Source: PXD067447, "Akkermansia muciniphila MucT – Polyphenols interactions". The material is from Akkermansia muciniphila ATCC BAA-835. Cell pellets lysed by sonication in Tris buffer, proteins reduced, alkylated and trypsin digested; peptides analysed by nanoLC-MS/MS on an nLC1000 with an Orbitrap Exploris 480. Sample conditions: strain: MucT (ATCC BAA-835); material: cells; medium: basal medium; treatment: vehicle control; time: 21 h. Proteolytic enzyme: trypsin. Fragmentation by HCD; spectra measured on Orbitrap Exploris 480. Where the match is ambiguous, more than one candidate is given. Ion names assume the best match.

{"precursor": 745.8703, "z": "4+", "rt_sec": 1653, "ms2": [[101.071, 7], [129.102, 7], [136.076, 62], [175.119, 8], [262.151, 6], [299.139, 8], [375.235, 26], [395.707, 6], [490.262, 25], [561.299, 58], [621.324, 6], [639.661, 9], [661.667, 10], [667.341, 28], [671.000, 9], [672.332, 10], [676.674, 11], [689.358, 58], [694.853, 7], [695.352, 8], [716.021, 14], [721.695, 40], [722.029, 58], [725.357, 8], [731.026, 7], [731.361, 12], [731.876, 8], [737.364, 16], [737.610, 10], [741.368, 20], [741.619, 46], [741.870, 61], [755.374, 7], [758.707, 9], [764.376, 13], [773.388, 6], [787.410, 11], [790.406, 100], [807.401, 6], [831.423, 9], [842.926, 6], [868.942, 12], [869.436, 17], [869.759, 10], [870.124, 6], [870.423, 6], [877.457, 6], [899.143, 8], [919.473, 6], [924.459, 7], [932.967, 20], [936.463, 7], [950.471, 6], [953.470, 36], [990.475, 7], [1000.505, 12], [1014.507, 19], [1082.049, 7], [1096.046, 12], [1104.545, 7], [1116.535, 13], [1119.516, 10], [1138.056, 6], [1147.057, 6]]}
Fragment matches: {"immonium Q": 101.071, "immonium Y": 136.076, "y1": 175.119, "y2": 262.151, "y3": 375.235, "y7^2": 395.707, "y4": 490.262, "y5": 561.299, "y15^3": 621.324, "y6-NH3": 672.332, "b16^3": 676.674, "y6": 689.358, "b11^2": 694.853, "b11^2 iso1": 695.352, "b17^3": 731.026, "b17^3 iso1": 731.361, "parent-H2O^4": 741.368, "parent-NH3^4": 741.619, "parent-NH3^4 iso1": 741.870, "b6": 764.376, "b13^2": 787.410, "y7": 790.406, "b19^3": 807.401, "b14^2": 868.942, "b15-NH3^2": 924.459, "b15^2": 932.967, "y8": 953.470, "b8": 990.475, "b16^2": 1014.507, "b17^2": 1096.046, "y9": 1116.535, "b9": 1119.516, "b18-NH3^2": 1138.056}
Ranked matches:
- IAYREMPEELRGKYQYYTQADLSR [0.99]
Modified residues: none
Calculated monoisotopic mass: 2979.4549 Da
Explained intensity: 66%
Bonds covered: 15 of 23
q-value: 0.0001
Protein match: ADP-L-glycero-D-manno-heptose-6-epimerase (hldD, B2UQ57)
Position in protein: 273-296
Taxon: Akkermansia muciniphila
Measured neutral mass: 2979.452 Da
Order taken from the database: I1-M6, P7-E8, L10-R11, G12-K13